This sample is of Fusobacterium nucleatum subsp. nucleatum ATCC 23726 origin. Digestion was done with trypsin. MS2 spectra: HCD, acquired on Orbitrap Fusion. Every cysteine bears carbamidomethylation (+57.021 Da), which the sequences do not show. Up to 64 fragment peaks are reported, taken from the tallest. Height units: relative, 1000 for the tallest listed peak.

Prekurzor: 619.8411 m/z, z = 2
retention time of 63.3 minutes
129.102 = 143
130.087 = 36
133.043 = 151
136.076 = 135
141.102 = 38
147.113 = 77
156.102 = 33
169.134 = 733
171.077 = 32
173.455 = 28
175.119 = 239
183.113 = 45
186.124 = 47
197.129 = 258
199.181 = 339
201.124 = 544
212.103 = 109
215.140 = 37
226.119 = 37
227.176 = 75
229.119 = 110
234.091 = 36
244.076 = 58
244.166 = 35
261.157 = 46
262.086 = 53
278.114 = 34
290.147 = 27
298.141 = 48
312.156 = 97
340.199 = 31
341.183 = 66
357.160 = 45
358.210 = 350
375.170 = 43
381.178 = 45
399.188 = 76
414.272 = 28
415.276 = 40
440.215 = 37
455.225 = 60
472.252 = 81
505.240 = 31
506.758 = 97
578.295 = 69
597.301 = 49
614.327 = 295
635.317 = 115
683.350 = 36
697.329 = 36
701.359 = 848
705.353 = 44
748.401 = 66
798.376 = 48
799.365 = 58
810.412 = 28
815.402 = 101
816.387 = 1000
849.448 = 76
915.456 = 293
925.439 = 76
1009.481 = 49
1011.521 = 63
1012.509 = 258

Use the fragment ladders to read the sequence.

Precursor (2+) at m/z 619.8411: neutral mass 1237.668 Da.

y ladder, read from the C-terminal end, beginning with water plus a proton (19.018):
y1 175.119: +156.101 = R
y2 290.147: +115.028 = D
y 614.327: +324.180 = unidentified residues
y 701.359: +87.032 = S
y 816.387: +115.028 = tentatively D
y 915.456: +99.069 = V
y 1012.509: +97.053 = P
Last y ion to MH+: 226.17 = tentatively L/I + L/I

Reading, N- to C-terminus: {226.17}PV{115.028}S{324.180}DR (unresolved stretches are given as masses).

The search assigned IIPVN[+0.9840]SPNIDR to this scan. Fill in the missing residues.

226.17 = II (calculated 226.168)
115.028 = N[+0.9840] (calculated 115.027)
324.180 = PNI (calculated 324.180)
Its calculated mass is 1237.667 Da, and the precursor gives 1237.668.

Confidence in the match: almost certain
Annotation:
m/z 816.387: y7
m/z 701.359: y6
m/z 169.134: internal-PV-CO
m/z 201.124: internal-ID-CO
m/z 199.181: a2
m/z 614.327: y5
m/z 915.456: y8
m/z 197.129: internal-PV
m/z 1012.509: y9
m/z 175.119: y1
m/z 229.119: internal-ID
m/z 212.103: internal-PN
m/z 312.156: internal-PVN[+0.9840]
m/z 506.758: y9 2+
m/z 399.188: internal-PVN[+0.9840]S
m/z 227.176: b2
m/z 799.365: y7-NH3
m/z 597.301: y5-NH3
m/z 798.376: y7-H2O
m/z 440.215: internal-PNID
m/z 683.350: y6-H2O
m/z 290.147: y2